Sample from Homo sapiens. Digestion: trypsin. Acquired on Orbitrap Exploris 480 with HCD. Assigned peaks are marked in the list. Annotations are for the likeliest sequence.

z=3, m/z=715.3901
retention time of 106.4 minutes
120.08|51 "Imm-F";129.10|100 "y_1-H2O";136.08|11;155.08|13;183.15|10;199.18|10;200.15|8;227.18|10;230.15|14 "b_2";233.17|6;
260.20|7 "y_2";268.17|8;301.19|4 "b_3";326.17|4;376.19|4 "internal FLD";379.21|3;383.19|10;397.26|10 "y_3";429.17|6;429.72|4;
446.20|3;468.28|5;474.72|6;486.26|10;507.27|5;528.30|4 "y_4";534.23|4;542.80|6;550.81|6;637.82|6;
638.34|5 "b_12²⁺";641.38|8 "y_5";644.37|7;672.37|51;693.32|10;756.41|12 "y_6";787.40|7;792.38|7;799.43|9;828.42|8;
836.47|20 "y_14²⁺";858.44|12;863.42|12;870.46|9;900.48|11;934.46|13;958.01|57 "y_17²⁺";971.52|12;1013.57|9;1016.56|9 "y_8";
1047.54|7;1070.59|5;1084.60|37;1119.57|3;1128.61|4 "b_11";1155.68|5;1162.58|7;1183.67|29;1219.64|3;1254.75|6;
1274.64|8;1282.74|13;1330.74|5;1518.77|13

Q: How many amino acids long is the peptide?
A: A total of 19 residues.

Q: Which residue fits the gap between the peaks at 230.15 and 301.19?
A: Observed difference: 71.04. Matching residue: alanine (A). Residue mass: 71.04.

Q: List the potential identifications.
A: TKAGDLRDTGIFLDLMHLK, 99%

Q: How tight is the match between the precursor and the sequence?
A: Expected m/z 715.3893; deviation +1.2 ppm.

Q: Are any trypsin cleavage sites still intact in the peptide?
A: 2 altogether: after K2 and R7.

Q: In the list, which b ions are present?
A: b2, b3, b11 and b12.